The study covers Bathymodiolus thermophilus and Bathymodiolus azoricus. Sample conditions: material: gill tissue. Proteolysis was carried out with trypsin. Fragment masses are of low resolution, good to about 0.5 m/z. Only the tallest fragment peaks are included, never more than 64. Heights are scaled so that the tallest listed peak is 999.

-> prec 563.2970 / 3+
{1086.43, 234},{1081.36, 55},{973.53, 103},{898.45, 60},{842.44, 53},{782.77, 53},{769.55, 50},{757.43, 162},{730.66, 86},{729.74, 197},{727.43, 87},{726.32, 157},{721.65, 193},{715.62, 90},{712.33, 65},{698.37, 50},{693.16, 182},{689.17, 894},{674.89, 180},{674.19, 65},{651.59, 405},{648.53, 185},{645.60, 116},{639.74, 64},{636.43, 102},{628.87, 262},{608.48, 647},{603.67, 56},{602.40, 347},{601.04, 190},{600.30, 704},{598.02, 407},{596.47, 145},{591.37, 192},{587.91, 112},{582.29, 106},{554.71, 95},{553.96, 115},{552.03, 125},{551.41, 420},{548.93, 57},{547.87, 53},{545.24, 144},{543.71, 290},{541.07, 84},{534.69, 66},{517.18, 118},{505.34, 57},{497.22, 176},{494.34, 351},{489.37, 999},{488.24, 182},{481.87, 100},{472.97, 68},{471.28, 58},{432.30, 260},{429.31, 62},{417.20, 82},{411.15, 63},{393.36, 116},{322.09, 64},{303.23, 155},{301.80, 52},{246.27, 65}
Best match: N(+0.98)STLAPLGSMLIGEGAR [95%]
Monoisotopic mass: 1686.8611 Da | Explained intensity: 35% | Bonds covered: 11 of 16 | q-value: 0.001 | Order not shown by the fragments: N1-T3, P6-S9
Explained peaks: 246.27 (y2); 301.80 (y6 2+); 303.23 (y3); 417.20 (b4); 432.30 (y4); 488.24 (b5); 489.37 (y5); 591.37 (b12-H2O 2+); 600.30 (b12 2+); 601.04 (y12 2+); 602.40 (y6); 628.87 (b13 2+); 636.43 (y13 2+); 693.16 (y14 2+); 757.43 (b16 2+); 842.44 (b9); 973.53 (b10)